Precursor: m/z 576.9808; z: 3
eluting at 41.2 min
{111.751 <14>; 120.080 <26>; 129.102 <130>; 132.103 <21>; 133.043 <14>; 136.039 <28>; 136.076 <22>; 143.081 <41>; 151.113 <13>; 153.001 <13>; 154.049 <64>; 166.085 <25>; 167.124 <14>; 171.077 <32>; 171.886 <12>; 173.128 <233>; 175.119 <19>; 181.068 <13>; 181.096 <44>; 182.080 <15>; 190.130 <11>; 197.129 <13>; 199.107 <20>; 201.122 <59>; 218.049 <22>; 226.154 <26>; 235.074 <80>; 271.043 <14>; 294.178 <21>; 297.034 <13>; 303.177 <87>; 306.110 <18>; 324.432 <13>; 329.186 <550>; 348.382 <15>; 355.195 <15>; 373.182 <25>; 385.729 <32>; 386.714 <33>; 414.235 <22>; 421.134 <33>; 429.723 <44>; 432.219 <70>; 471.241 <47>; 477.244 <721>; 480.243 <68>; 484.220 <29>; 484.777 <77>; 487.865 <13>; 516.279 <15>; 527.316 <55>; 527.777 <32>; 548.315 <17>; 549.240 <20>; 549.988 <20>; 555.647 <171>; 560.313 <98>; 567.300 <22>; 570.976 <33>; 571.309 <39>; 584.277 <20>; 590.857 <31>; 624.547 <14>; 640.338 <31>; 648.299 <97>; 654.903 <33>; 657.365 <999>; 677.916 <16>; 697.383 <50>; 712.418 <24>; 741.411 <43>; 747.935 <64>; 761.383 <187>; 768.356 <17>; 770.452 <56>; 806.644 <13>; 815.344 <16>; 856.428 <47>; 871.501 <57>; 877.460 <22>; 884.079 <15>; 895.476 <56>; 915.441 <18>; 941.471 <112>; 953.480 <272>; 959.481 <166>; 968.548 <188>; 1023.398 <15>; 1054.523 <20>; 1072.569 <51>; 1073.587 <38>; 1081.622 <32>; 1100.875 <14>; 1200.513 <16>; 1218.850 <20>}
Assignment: SM(ox)ADKVLPTIPKEQR (very strong)
Mods: oxidation on M2
Formula: C74H129N21O24S
Theoretical neutral mass: 1727.9240 Da
Error: -2.0 ppm
Backbone bonds with an ion: 13 of 14
Protein: Coatomer subunit beta' (COPB2, P35606)
Taxon: Homo sapiens
Neutral mass: 1727.921 Da
Order taken from the database: S1-M2
Interpreted peaks:
- 175.119: y1
- 303.177: y2
- 432.219: y3
- 560.313: y4
- 657.365: y5
- 329.186: y5(2+)
- 770.452: y6
- 385.729: y6(2+)
- 871.501: y7
- 968.548: y8
- 484.777: y8(2+)
- 1081.622: y9
- 590.857: y10(2+)
- 654.903: y11(2+)
- 712.418: y12(2+)
- 747.935: y13(2+)
- 235.074: b2
- 306.110: b3
- 421.134: b4
- 549.240: b5
- 648.299: b6
- 761.383: b7
- 429.723: b8(2+)
- 959.481: b9
- 480.243: b9(2+)
- 1072.569: b10
- 640.338: y5-17
- 171.077: b2-64
- 697.383: b7-64
- 941.471: b9-18
- 471.241: b9-18(2+)
- 527.777: b10-18(2+)
- 555.647: prec-64(3+)
- 570.976: prec-18(3+)
- 571.309: prec-17(3+)
- 181.096: internal PT-18
- 199.107: internal PT
- 226.154: internal PK
- 355.195: internal PKE
- 414.235: internal ADKV

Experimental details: Sample from Homo sapiens. Fragmentation type: HCD.